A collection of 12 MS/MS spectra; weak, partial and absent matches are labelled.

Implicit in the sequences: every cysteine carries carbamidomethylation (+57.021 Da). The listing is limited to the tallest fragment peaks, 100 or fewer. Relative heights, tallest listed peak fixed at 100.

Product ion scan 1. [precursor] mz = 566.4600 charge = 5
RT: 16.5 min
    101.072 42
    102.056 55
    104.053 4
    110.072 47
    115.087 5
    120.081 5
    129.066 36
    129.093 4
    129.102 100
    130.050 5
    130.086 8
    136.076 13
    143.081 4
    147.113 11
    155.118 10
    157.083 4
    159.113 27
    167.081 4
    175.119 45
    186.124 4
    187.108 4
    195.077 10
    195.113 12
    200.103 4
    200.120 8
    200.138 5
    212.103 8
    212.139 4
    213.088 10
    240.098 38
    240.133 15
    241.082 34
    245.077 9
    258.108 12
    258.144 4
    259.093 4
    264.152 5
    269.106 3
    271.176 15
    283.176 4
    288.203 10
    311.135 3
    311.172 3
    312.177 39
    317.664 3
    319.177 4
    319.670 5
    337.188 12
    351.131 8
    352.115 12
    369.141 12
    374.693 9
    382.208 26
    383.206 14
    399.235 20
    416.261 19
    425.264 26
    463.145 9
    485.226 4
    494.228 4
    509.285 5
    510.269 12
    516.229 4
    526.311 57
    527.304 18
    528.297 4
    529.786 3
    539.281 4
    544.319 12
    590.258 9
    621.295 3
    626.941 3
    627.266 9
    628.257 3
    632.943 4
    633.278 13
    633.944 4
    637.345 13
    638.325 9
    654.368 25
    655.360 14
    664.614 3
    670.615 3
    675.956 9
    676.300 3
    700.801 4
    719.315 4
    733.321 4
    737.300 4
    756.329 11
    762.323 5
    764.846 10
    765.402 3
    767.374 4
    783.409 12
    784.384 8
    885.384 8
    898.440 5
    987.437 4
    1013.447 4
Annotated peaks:
m/z 101.072: imm. Q
m/z 102.056: imm. E
m/z 110.072: imm. H
m/z 175.119: y1
m/z 200.120: b4^2+
m/z 200.138: b2
m/z 264.152: b5^2+
m/z 271.176: b3
m/z 312.177: y2
m/z 319.177: b6-H2O^2+
m/z 319.670: b6-NH3^2+
m/z 382.208: b4-NH3
m/z 383.206: y6-H2O^2+
m/z 399.235: b4
m/z 425.264: y3
m/z 509.285: b5-H2O
m/z 510.269: b5-NH3
m/z 516.229: internal EEKE
m/z 526.311: y4
m/z 627.266: y10-H2O^2+
m/z 637.345: b6-H2O
m/z 638.325: b6-NH3
m/z 654.368: y5
m/z 655.360: b6
m/z 700.801: y11^2+
m/z 756.329: y12-NH3^2+
m/z 764.846: y12^2+
m/z 765.402: y6-H2O
m/z 767.374: b7-NH3
m/z 783.409: y6
m/z 784.384: b7
m/z 885.384: y14-NH3^2+
m/z 898.440: y7
m/z 1013.447: y8
Candidate peptides:
#1 KAAQQQEEQEEKEEEDDEQTLHR at M+1 0.90
Bonds covered: 16 of 22; Order not fixed by the main ion series: K1-A2, E8-E11

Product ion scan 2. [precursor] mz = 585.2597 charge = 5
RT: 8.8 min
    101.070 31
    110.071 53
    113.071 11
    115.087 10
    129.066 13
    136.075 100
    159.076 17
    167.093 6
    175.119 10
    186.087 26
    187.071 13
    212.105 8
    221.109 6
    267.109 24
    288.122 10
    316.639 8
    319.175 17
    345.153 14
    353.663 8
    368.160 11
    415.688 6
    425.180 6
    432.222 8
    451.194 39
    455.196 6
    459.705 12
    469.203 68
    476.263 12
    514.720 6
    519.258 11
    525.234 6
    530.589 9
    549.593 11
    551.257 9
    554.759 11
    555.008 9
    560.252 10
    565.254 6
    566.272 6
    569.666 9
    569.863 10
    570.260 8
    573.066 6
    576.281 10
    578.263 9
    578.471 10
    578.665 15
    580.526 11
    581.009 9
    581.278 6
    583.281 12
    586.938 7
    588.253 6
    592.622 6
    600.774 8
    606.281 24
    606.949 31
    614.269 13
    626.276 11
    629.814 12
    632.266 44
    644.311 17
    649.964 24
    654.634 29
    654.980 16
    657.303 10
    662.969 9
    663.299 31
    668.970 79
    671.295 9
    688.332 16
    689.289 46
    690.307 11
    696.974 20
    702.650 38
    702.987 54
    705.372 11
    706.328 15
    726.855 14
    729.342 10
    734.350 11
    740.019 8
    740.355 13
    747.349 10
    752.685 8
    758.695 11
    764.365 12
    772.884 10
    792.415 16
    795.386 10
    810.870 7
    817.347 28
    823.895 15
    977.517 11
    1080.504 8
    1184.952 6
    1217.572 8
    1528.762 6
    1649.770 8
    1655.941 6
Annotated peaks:
m/z 101.070: imm. Q
m/z 110.071: imm. H
m/z 136.075: imm. Y
m/z 159.076: internal TG
m/z 175.119: y1
m/z 186.087: internal GQ
m/z 187.071: internal GE
m/z 267.109: b2
m/z 288.122: internal TGE
m/z 316.639: b5^2+
m/z 319.175: y3
m/z 345.153: b6^2+
m/z 368.160: b3
m/z 451.194: b4-H2O
m/z 459.705: b8^2+
m/z 469.203: b4
m/z 530.589: y15^3+
m/z 549.593: y16^3+
m/z 583.281: y17^3+
m/z 588.253: b11^2+
m/z 606.949: y18^3+
m/z 614.269: b5-H2O
m/z 632.266: b5
m/z 649.964: y19^3+
m/z 668.970: y20^3+
m/z 688.332: y6-NH3
m/z 689.289: b6
m/z 702.650: y21^3+
m/z 702.987: y21^3+ M+1
m/z 705.372: y6
m/z 817.347: b7
Candidate peptides:
#1 HETTYGQTGEATGHGHSGHGQSTQ(deam)RGSR 0.60
#2 HETTYGQTGEATGHGHSGHGQ(deam)STQRGSR 0.20
#3 HETTYGQTGEATGHGHSGHGQSTQRGSR at M+1 0.15

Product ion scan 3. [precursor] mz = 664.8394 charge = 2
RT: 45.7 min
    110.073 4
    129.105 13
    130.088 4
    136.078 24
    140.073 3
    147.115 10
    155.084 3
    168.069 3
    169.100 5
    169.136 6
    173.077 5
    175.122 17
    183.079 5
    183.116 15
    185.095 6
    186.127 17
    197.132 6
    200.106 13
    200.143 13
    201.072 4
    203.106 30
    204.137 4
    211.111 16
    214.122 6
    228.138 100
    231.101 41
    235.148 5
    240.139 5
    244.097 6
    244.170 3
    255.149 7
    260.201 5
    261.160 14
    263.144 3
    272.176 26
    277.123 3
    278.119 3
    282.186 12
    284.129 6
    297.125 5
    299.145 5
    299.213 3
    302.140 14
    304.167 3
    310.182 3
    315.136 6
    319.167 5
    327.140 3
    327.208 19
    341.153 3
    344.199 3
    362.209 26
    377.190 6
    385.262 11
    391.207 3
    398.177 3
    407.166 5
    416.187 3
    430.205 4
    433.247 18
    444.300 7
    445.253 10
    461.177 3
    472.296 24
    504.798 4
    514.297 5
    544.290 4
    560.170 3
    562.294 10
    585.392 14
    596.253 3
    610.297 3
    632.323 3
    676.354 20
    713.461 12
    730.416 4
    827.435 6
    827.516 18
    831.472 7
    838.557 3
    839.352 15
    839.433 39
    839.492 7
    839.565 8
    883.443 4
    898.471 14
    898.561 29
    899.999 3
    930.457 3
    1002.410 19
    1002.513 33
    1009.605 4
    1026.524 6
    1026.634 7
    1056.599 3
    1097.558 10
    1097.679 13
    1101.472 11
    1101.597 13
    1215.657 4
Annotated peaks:
m/z 175.122: y1
m/z 203.106: a2
m/z 231.101: b2
m/z 255.149: y2-NH3
m/z 272.176: y2
m/z 284.129: b3-H2O
m/z 302.140: b3
m/z 385.262: y3
m/z 430.205: b4
m/z 472.296: y4
Candidate peptides:
#1 TEAQAN(deam)QISLPR 0.55
#2 TEAQANQ(deam)ISLPR 0.30
#3 TEAQ(deam)ANQISLPR 0.05

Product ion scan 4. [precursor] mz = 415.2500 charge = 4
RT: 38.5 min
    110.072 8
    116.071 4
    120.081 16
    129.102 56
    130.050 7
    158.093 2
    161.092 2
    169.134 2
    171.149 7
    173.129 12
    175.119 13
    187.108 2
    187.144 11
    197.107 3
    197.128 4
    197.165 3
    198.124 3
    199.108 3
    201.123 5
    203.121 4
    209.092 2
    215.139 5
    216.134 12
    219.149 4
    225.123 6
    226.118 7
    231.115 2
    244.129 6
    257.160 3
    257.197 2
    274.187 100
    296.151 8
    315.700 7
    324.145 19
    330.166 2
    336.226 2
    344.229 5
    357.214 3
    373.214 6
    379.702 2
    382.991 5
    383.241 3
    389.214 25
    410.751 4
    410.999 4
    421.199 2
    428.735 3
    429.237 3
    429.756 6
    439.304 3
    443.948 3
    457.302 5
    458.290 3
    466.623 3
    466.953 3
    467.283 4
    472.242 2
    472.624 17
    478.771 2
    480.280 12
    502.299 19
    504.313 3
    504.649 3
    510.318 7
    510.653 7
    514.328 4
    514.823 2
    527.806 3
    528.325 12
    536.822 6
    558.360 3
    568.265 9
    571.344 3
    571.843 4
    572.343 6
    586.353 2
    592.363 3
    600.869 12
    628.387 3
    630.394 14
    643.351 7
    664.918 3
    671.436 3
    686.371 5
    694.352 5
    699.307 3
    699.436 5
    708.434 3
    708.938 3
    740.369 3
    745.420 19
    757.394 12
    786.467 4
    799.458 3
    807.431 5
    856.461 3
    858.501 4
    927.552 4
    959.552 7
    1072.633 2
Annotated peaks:
m/z 130.050: b1
m/z 158.093: y1-NH3
m/z 173.129: internal LS-CO
m/z 175.119: y1
m/z 198.124: internal SK-H2O
m/z 201.123: internal LS
m/z 215.139: a2
m/z 216.134: internal SK
m/z 225.123: b2-H2O
m/z 244.129: internal DK
m/z 257.160: y2-NH3
m/z 257.197: internal KK
m/z 274.187: y2
m/z 315.700: y5^2+
m/z 330.166: b3
m/z 344.229: internal SKK
m/z 357.214: internal LDK
m/z 373.214: y6^2+
m/z 382.991: y13^4+
m/z 383.241: y13^4+ M+1
m/z 389.214: y3
m/z 410.751: prec-H2O^4+
m/z 410.999: prec-NH3^4+
m/z 429.756: y7^2+
m/z 472.242: internal DKLD
m/z 472.624: y12^3+
m/z 480.280: y8^2+
m/z 502.299: y4
m/z 510.318: y13^3+
m/z 510.653: y13^3+ M+1
m/z 536.822: y9^2+
m/z 558.360: a5
m/z 586.353: b5
m/z 600.869: y10^2+
m/z 630.394: y5
m/z 664.918: y11^2+
m/z 699.436: b6
m/z 708.434: y12^2+
m/z 708.938: y12^2+ M+1
m/z 745.420: y6
m/z 858.501: y7
m/z 959.552: y8
m/z 1072.633: y9
Candidate peptides:
#1 (ac)-SLSKKLTLDKLDVR 0.99
Bonds covered: 13 of 13; Order not fixed by the main ion series: none

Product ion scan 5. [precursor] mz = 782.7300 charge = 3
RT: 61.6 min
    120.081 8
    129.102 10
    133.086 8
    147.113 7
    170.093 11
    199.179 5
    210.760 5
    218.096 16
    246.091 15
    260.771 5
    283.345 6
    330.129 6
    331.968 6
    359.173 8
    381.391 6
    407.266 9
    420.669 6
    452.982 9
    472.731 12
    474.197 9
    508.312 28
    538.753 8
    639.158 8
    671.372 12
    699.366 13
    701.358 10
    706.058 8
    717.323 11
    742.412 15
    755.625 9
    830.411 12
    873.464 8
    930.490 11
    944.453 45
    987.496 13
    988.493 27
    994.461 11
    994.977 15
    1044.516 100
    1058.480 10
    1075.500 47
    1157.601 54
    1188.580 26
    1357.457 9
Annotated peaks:
m/z 120.081: imm. F
m/z 129.102: y1-H2O
m/z 147.113: y1
m/z 218.096: a2
m/z 246.091: b2
m/z 359.173: b3
m/z 407.266: y3
m/z 472.731: b8^2+
m/z 474.197: b4
m/z 508.312: y4
m/z 671.372: y5
m/z 701.358: b6
m/z 742.412: y6
m/z 873.464: y7
m/z 930.490: y8
m/z 944.453: b8
m/z 987.496: y9
m/z 988.493: y9 M+1
m/z 1044.516: y10
m/z 1058.480: b9-NH3
m/z 1075.500: b9
m/z 1157.601: y11
m/z 1188.580: b10
Candidate peptides:
#1 NMLDKVNEMIIGGGMAYTFLK at M+1 0.90
Bonds covered: 16 of 20; Order not fixed by the main ion series: N1-M2, K5-V6, N7-E8, F19-L20

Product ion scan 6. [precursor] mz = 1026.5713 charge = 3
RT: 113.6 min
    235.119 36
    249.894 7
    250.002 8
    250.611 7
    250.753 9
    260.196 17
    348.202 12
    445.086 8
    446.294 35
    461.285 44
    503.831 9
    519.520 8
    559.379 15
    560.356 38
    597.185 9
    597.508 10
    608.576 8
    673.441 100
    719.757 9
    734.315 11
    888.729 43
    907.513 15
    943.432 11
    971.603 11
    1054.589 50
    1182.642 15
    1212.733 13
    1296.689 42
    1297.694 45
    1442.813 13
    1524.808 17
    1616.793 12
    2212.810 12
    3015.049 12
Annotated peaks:
m/z 235.119: internal PH
m/z 260.196: y2
m/z 348.202: internal LPH
m/z 446.294: y4
m/z 461.285: internal LPHL
m/z 559.379: y5
m/z 560.356: b5
m/z 673.441: b6
m/z 907.513: y8
m/z 1054.589: y9
m/z 1182.642: y10
m/z 1212.733: b11
m/z 1296.689: y11
m/z 1297.694: y11 M+1
m/z 1524.808: y13
Candidate peptides:
#1 VLPHLIPLSIENNLN(deam)LNQFNSFISVIK 0.70
#2 VLPHLIPLSIENNLNLN(deam)QFNSFISVIK 0.10

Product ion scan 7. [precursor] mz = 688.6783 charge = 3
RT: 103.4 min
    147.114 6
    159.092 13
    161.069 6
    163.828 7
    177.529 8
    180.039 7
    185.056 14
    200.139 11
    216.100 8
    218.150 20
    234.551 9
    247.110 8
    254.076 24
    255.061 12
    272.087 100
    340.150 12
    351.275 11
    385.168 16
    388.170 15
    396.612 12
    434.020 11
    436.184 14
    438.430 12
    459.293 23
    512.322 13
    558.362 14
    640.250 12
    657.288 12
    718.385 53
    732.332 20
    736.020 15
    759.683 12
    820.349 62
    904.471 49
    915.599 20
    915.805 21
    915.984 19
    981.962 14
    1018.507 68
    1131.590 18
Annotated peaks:
m/z 147.114: y1
m/z 159.092: imm. W
m/z 200.139: y2-H2O
m/z 216.100: internal SQ
m/z 218.150: y2
m/z 254.076: b2-H2O
m/z 255.061: b2-NH3
m/z 272.087: b2
m/z 385.168: b3
m/z 436.184: internal GSQY
m/z 459.293: y4
m/z 558.362: y5
m/z 640.250: b6-NH3
m/z 657.288: b6
m/z 718.385: y6
m/z 820.349: b7
m/z 904.471: y7
m/z 1018.507: y8
m/z 1131.590: y9
Candidate peptides:
#1 (ac)-DNIGSQYLLNWCVQIAK 0.99
Bonds covered: 12 of 16; Order not fixed by the main ion series: D1-N2, G4-Q6, Q14-I15

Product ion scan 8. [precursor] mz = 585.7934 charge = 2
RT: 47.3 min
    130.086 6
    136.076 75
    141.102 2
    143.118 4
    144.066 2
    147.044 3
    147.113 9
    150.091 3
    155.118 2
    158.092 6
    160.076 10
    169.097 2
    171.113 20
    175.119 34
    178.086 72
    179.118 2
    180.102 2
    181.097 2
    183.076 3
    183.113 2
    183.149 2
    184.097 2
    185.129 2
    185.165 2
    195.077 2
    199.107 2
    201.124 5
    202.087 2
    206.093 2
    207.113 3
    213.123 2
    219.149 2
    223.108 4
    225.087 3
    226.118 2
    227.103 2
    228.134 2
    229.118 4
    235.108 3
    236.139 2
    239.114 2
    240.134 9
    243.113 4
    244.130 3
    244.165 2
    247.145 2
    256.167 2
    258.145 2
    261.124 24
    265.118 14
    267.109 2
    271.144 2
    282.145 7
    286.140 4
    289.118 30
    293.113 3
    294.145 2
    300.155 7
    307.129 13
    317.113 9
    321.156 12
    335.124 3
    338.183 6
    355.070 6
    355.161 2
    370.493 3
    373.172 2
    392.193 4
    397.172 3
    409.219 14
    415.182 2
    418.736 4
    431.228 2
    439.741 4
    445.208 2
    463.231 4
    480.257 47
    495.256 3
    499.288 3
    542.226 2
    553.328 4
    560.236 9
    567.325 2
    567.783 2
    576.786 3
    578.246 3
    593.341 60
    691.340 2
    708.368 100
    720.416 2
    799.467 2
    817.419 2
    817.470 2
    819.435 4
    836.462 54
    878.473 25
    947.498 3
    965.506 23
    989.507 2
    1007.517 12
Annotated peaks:
m/z 136.076: imm. Y
m/z 158.092: y1-NH3
m/z 175.119: y1
m/z 178.086: a1
m/z 185.129: internal IA
m/z 201.124: internal DI-CO
m/z 207.113: internal AY-CO
m/z 229.118: internal DI
m/z 235.108: internal AY
m/z 240.134: internal EK-H2O
m/z 244.130: internal KD
m/z 256.167: internal IAA
m/z 258.145: internal EK
m/z 300.155: internal DIA
m/z 307.129: a2
m/z 317.113: b2-H2O
m/z 321.156: y2-NH3
m/z 335.124: b2
m/z 338.183: y2
m/z 373.172: b6-NH3^2+
m/z 392.193: y3-NH3
m/z 409.219: y3
m/z 418.736: y7^2+
m/z 445.208: b3-H2O
m/z 463.231: y4-NH3
m/z 480.257: y4
m/z 560.236: b4-H2O
m/z 576.786: prec-H2O^2+
m/z 578.246: b4
m/z 593.341: y5
m/z 708.368: y6
m/z 819.435: y7-NH3
m/z 836.462: y7
m/z 947.498: y8-H2O
m/z 965.506: y8
Candidate peptides:
#1 (ac)-YEKDIAAYR 0.99
Bonds covered: 8 of 8; Order not fixed by the main ion series: none

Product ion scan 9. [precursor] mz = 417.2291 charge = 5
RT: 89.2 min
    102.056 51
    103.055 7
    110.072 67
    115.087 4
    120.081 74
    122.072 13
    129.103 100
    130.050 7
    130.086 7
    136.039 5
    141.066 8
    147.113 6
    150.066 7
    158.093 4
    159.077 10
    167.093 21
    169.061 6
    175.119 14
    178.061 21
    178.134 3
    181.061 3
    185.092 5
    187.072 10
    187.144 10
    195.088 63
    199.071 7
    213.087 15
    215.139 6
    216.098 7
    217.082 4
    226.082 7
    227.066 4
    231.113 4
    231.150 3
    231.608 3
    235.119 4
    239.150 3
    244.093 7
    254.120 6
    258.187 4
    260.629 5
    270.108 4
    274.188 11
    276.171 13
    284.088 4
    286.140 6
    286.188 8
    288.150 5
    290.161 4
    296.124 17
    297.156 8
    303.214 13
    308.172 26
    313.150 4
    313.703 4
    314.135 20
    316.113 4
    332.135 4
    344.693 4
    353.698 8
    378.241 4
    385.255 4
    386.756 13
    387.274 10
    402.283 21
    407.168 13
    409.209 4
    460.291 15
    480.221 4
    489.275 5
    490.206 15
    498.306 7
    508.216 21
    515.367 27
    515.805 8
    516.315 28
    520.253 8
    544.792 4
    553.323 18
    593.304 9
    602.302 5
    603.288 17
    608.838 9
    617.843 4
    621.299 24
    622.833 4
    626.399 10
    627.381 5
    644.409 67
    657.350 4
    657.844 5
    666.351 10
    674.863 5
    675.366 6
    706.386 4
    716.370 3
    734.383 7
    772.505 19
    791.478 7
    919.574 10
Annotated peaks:
m/z 102.056: imm. E
m/z 110.072: imm. H
m/z 120.081: imm. F
m/z 129.103: y1-H2O
m/z 130.086: y1-NH3
m/z 147.113: y1
m/z 159.077: internal Q(deam)G-CO
m/z 167.093: internal GH-CO
m/z 185.092: internal PD-CO
m/z 187.072: internal Q(deam)G
m/z 187.144: internal TL-CO
m/z 195.088: internal GH
m/z 199.071: internal DT-H2O
m/z 213.087: internal PD
m/z 215.139: internal TL
m/z 216.098: internal NQ(deam)-CO
m/z 217.082: internal DT
m/z 235.119: internal HP
m/z 244.093: internal NQ(deam)
m/z 258.187: y4^2+
m/z 260.629: b5^2+
m/z 276.171: internal FK
m/z 286.188: y2-NH3
m/z 290.161: b3-H2O
m/z 296.124: internal PDT-H2O
m/z 303.214: y2
m/z 308.172: b3
m/z 313.703: y5-H2O^2+
m/z 314.135: internal PDT
m/z 316.113: internal Q(deam)GE
m/z 378.241: y6-NH3^2+
m/z 385.255: y3-NH3
m/z 386.756: y6^2+
m/z 402.283: y3
m/z 407.168: internal GHPD
m/z 460.291: y7^2+
m/z 498.306: internal ELVR
m/z 515.367: y4
m/z 515.805: y8-H2O^2+
m/z 520.253: b5
m/z 553.323: y9^2+
m/z 593.304: a6
m/z 603.288: b6-H2O
m/z 608.838: y10-H2O^2+
m/z 617.843: y10^2+
m/z 621.299: b6
m/z 626.399: y5-H2O
m/z 627.381: y5-NH3
m/z 644.409: y5
m/z 666.351: y11-NH3^2+
m/z 674.863: y11^2+
m/z 675.366: y11^2+ M+1
m/z 706.386: a7
m/z 716.370: b7-H2O
m/z 734.383: b7
m/z 772.505: y6
m/z 919.574: y7
Candidate peptides:
#1 LGHPDTLNQ(deam)GEFKELVRK 0.90
#2 LGHPDTLN(deam)QGEFKELVRK 0.10
Bonds covered: 13 of 17; Order not fixed by the main ion series: L1-H3, P4-D5, G10-E11

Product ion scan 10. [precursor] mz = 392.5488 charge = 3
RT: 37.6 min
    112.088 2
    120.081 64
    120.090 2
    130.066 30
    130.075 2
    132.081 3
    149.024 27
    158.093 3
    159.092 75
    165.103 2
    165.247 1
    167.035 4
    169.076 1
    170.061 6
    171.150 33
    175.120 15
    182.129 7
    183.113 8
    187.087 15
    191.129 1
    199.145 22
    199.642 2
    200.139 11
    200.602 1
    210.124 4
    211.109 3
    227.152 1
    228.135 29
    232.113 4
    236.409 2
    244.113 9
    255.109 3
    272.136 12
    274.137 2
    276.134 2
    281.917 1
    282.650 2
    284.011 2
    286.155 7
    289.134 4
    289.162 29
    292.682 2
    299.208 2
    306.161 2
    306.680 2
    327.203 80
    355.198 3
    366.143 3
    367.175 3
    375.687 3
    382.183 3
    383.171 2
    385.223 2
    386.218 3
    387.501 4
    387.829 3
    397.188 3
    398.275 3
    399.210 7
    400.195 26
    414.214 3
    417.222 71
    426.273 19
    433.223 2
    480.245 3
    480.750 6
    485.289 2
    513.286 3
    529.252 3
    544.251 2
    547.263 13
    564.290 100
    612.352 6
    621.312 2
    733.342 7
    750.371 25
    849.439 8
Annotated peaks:
m/z 112.088: imm. R-NH3
m/z 120.081: imm. F
m/z 158.093: y1-NH3
m/z 159.092: imm. W
m/z 171.150: a2
m/z 175.120: y1
m/z 199.145: b2
m/z 200.139: internal VQ-CO
m/z 200.602: y3-NH3^2+
m/z 228.135: internal VQ
m/z 272.136: y2-NH3
m/z 274.137: y4-NH3^2+
m/z 276.134: internal FQ
m/z 282.650: y4^2+
m/z 286.155: internal VW
m/z 289.162: y2
m/z 299.208: a3
m/z 327.203: b3
m/z 367.175: y5-NH3^2+
m/z 375.687: y5^2+
m/z 398.275: a4
m/z 399.210: y3-H2O
m/z 400.195: y3-NH3
m/z 414.214: internal QVW
m/z 417.222: y3
m/z 426.273: b4
m/z 433.223: internal VWF
m/z 513.286: internal VQVW
m/z 547.263: y4-NH3
m/z 564.290: y4
m/z 612.352: b5
m/z 733.342: y5-NH3
m/z 750.371: y5
m/z 849.439: y6
Candidate peptides:
#1 VVQVWFQNR 0.99
Bonds covered: 7 of 8; Order not fixed by the main ion series: none

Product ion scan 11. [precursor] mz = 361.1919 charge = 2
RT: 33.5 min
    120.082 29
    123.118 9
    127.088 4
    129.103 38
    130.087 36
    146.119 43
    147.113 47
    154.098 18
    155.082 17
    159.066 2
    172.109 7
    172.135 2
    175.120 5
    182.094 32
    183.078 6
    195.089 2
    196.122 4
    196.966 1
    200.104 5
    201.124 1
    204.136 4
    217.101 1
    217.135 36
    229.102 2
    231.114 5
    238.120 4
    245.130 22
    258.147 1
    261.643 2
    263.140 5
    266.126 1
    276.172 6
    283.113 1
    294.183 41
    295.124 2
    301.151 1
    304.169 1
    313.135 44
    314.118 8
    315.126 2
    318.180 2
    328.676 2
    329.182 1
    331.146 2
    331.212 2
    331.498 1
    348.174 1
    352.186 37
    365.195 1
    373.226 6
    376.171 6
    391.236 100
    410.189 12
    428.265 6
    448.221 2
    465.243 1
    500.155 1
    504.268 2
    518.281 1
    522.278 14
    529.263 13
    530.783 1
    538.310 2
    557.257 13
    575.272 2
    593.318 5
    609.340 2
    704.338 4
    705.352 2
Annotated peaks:
m/z 120.082: imm. F
m/z 129.103: y1-H2O
m/z 130.087: y1-NH3
m/z 147.113: y1
m/z 172.109: a2
m/z 182.094: b2-H2O
m/z 183.078: b2-NH3
m/z 200.104: b2
m/z 217.135: internal PF-CO
m/z 229.102: internal MP
m/z 245.130: internal PF
m/z 261.643: y4^2+
m/z 276.172: y2-H2O
m/z 294.183: y2
m/z 313.135: b3-H2O
m/z 314.118: b3-NH3
m/z 331.146: b3
m/z 352.186: prec-H2O^2+
m/z 373.226: y3-H2O
m/z 376.171: internal MPF
m/z 391.236: y3
m/z 410.189: b4-H2O
m/z 504.268: y4-H2O
m/z 522.278: y4
m/z 557.257: b5-H2O
m/z 575.272: b5
m/z 593.318: y5
Candidate peptides:
#1 QAMPFK 0.99
Bonds covered: 5 of 5; Order not fixed by the main ion series: none

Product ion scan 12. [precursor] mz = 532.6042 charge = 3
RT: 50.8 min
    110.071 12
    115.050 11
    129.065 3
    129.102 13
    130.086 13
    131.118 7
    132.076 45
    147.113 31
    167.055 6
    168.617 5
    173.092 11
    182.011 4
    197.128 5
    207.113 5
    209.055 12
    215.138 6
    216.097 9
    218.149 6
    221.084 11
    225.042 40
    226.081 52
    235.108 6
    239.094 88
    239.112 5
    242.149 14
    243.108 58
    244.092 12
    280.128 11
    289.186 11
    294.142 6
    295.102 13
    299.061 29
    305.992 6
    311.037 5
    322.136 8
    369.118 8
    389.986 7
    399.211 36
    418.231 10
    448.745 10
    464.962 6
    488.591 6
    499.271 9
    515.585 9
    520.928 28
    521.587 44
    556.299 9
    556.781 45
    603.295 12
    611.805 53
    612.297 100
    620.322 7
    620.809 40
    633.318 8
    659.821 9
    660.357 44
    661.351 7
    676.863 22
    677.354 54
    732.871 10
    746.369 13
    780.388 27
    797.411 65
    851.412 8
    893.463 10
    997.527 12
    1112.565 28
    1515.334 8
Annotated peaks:
m/z 110.071: imm. H
m/z 129.102: y1-H2O
m/z 130.086: y1-NH3
m/z 147.113: y1
m/z 216.097: internal QN(deam)-CO
m/z 218.149: y2
m/z 226.081: b2-NH3
m/z 242.149: internal QL
m/z 243.108: b2
m/z 244.092: internal QN(deam)
m/z 289.186: y3
m/z 399.211: y7^2+
m/z 418.231: y4
m/z 448.745: y8^2+
m/z 499.271: y9^2+
m/z 556.781: y10^2+
m/z 611.805: y11-H2O^2+
m/z 612.297: y11-NH3^2+
m/z 620.809: y11^2+
m/z 660.357: y6
m/z 677.354: y12^2+
m/z 732.871: y13-NH3^2+
m/z 780.388: y7-NH3
m/z 797.411: y7
m/z 997.527: y9
m/z 1112.565: y10
Candidate peptides:
#1 NQLQN(deam)TVHELEAAK 0.98
Bonds covered: 11 of 13; Order not fixed by the main ion series: N1-Q2, E9-L10

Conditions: The sample derives from Homo sapiens. Proteins were proteolysed with trypsin. The peptide ions were fragmented by HCD.